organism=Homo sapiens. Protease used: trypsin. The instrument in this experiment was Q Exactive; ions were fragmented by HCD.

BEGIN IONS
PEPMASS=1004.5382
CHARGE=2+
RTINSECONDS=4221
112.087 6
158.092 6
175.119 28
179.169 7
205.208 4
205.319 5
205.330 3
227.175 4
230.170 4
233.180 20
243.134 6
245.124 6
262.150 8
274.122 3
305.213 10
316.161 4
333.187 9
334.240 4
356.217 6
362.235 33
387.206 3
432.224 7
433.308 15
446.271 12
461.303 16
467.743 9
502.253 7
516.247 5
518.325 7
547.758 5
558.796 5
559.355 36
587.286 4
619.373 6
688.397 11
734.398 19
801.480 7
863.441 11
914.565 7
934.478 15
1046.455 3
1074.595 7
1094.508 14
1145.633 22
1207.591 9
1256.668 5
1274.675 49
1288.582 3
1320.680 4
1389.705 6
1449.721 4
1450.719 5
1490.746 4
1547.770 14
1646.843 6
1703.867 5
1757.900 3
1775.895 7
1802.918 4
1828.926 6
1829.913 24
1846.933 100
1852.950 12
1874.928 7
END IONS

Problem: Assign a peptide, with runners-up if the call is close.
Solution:
- (+304.21)-GVGTDEAC(+57.02)LIEILASR, high

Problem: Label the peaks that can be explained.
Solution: y1 (175.119), y2 (262.150), y3 (333.187), y4 (446.271), y5 (559.355), y6 (688.397), y7 (801.480), y8 (914.565), y9 (1074.595), y10 (1145.633), y11 (1274.675), y12 (1389.705), y13 (1490.746), y14 (1547.770), y15 (1646.843), b1 (362.235), b2 (461.303), b3 (518.325), b4 (619.373), b5 (734.398), b6 (863.441), b7 (934.478), b8 (1094.508), b9 (1207.591), b10 (1320.680), b11 (1449.721), y1-17 (158.092), y2-17 (245.124), y3-17 (316.161), y11-18 (1256.668), a1 (334.240), a2 (433.308), int LI (227.175), int IE (243.134), int C(+57.02)L (274.122), int LIE (356.217), int C(+57.02)LI (387.206), int C(+57.02)LIE (516.247), imm. R-17 (112.087), whole tag (305.213), b11 M+1 (1450.719)

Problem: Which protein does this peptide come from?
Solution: Annexin A11 (ANXA11, P50995), residues 287 to 302.